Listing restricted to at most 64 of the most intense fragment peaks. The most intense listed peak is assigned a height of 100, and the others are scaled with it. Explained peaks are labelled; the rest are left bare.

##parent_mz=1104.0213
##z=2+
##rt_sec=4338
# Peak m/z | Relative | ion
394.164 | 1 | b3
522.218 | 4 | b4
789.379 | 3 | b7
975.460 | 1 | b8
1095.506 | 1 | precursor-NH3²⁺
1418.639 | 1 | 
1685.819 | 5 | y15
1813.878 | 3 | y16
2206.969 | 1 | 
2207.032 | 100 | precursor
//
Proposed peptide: YTEQPGIWN(-17.03)GTPYEVVQDK (outside chance); else YTEQPGIWNGTPYEVVQ(-17.03)DK (outside chance)
Same sequence; the site is what is uncertain.

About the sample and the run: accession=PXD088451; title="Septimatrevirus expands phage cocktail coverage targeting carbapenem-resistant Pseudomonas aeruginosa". Proteins extracted in SDT buffer at 95°C, FASP digestion with trypsin, peptides extracted with formic acid/acetonitrile into PEG-preloaded vials; nanoLC (RSLC, 2-column, 108 min) DDA on timsTOF HT. The sample was digested using trypsin. Instrument used: timsTOF HT.